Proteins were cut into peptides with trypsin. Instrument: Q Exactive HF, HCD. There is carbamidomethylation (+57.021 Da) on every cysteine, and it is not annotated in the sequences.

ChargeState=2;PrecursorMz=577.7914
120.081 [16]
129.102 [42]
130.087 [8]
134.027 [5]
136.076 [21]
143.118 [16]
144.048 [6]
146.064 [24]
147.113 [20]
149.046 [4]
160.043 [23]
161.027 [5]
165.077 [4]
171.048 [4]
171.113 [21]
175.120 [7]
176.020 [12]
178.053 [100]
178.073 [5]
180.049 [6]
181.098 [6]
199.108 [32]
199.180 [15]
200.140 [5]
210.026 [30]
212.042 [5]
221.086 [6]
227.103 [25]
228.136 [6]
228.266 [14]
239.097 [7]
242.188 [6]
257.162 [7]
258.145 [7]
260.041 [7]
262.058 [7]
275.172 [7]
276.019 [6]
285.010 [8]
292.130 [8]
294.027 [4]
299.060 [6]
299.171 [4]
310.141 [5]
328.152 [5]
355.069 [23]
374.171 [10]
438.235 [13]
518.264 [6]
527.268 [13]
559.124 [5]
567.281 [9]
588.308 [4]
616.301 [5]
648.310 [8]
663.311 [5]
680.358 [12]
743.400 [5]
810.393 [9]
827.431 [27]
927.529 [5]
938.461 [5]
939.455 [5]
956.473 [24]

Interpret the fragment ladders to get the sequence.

Neutral mass 1153.568 Da (precursor m/z 577.7914, 2+).

From the C-terminus, the y series, with water plus one proton (19.018) as its origin:
y1 147.113: +128.095 = K
y2 275.172: +128.059 = Q
y3 438.235: +163.063 = Y
y4 567.281: +129.046 = E
y5 680.358: +113.077 = L/I
y6 827.431: +147.073 = F
y7 956.473: +129.042 = E
Taking the last y ion from MH+ leaves 198.10 = tentatively P + T, order unknown

Starting from a proton (1.007), the b series reads from the N-terminus:
b2 199.108: +198.101 = tentatively P + T, order unknown
b3 328.152: +129.044 = E
b5 588.308: +260.156 = tentatively F + L/I, order unknown

The steps fix [198.101 Da]EFLEYQK, where a mass stands for residues that they leave open. I and L are not distinguished.

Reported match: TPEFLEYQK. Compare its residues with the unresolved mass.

The gap of 198.101 is TP, calculated 198.100.
The peptide's calculated mass is 1153.566 Da.

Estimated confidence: 0.99
Fragment annotation: 129.102 y1-H2O | 199.108 b2 | 827.431 y6 | 956.473 y7 | 136.076 imm. Y | 171.113 a2 | 147.113 y1 | 120.081 imm. F | 438.235 y3 | 527.268 y8^2+ | 680.358 y5 | 374.171 internal PEF | 567.281 y4 | 130.087 y1-NH3 | 258.145 y2-NH3 | 275.172 y2 | 257.162 y2-H2O | 181.098 b2-H2O | 518.264 y8-H2O^2+ | 616.301 internal PEFLE | 939.455 y7-NH3 | 310.141 b3-H2O | 328.152 b3 | 938.461 y7-H2O | 588.308 b5